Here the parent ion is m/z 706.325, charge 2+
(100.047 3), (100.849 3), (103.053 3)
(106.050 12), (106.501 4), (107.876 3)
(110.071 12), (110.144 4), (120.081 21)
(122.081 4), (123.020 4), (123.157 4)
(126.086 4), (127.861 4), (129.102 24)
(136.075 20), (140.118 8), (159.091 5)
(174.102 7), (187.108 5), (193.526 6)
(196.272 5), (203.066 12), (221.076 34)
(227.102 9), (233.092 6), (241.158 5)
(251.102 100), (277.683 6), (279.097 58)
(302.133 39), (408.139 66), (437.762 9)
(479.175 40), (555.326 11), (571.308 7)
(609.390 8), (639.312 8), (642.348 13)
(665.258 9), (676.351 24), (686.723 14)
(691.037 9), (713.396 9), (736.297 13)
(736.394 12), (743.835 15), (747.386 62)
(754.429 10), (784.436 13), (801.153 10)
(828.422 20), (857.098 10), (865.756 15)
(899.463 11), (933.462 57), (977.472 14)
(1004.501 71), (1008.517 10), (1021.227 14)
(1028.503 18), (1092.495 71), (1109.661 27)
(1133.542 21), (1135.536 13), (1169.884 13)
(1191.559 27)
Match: DYEAWAKLDVDS
How sure: 99%
Mods: none
Molecular formula: C63H90N14O23
Explained intensity: 63%
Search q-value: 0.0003
From protein: RNA polymerase II-associated protein 3 (RPAP3, A0AAA9SL80)
Protein's organism: Bos taurus
Observed mass: 1410.635 Da
Peaks accounted for:
106.050: y1
221.076: y2
676.351: y6
747.386: y7
933.462: y8
1004.501: y9
1133.542: y10
279.097: b2
408.139: b3
479.175: b4
665.258: b5
736.297: b6
977.472: b8
1092.495: b9
1191.559: b10
203.066: y2-H2O
302.133: y3-H2O
251.102: a2
136.075: immonium Y
159.091: immonium W

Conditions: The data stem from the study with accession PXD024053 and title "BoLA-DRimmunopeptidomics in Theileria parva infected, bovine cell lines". The biological source of the sample is Bos taurus. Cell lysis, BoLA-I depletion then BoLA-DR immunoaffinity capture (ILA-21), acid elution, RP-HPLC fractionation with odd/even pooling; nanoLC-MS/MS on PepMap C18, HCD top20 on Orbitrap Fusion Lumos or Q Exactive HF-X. The experiment did not involve protease digestion of the sample.